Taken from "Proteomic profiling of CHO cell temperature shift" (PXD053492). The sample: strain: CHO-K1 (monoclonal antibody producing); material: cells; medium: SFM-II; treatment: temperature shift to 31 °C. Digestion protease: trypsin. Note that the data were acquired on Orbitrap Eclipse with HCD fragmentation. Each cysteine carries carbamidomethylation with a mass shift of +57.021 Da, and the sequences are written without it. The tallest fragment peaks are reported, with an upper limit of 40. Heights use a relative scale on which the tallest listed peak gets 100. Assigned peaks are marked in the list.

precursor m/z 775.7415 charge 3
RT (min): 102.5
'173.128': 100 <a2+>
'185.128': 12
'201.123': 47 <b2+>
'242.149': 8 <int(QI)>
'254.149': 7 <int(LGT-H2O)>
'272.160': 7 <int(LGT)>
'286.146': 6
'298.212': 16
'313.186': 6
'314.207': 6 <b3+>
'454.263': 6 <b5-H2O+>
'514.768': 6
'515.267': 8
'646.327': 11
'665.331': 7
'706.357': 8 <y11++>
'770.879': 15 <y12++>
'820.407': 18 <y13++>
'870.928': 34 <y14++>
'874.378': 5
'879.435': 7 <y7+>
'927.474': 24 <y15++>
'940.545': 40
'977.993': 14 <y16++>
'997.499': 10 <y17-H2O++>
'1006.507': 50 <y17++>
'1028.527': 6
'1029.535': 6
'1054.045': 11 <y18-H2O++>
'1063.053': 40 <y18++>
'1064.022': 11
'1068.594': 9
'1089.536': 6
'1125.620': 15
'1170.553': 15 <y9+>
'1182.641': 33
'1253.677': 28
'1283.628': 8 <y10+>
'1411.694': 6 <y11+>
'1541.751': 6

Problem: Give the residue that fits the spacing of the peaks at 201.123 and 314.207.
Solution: The peaks are 113.084 apart, matching leucine or isoleucine (L/I) with residue mass 113.084.

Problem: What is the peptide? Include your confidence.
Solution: SILGTLTVEQIYQDRDQFAK - very high